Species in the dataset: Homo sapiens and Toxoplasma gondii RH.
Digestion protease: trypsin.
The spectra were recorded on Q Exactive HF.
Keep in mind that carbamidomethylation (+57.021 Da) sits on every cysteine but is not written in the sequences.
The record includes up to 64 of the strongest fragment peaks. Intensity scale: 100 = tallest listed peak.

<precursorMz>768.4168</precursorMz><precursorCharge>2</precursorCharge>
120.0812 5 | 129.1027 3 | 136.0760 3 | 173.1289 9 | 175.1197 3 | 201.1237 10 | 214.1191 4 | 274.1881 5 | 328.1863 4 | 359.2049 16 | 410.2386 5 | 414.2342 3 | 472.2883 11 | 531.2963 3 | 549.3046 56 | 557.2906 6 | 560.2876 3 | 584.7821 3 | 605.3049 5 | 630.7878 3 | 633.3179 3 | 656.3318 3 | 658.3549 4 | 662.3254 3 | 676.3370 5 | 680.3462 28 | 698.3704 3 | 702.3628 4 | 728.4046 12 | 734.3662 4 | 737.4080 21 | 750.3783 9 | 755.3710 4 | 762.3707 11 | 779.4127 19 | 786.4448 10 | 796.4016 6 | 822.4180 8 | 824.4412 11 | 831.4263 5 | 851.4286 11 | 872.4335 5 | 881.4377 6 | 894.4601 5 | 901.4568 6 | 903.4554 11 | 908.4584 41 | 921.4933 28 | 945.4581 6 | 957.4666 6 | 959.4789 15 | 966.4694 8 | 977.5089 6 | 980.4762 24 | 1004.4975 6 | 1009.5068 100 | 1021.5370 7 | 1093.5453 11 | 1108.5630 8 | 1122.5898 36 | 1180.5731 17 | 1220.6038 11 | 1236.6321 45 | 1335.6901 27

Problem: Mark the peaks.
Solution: y(5)+ 549.3046; y(6)+ 680.3462; y(7)+ 779.4127; y(8)+ 908.4584; y(9)+ 1009.5068; y(10)+ 1122.5898; y(11)+ 1236.6321; y(12)+ 1335.6901; b(2)+ 201.1237; b(4)+ 414.2342; y(1)-H2O+ 129.1027; y(5)-H2O+ 531.2963; a(2)+ 173.1289; int. VN 214.1191; imm F 120.0812

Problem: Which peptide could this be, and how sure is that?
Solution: TVVNLTEVMPSFAK
Reliability: high

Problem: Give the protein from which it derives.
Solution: SAG-related sequence SRS36D (TGVEG_292280, V5BF07, Toxoplasma gondii), residues 260 to 273; it is shared, with other genes numbering 2.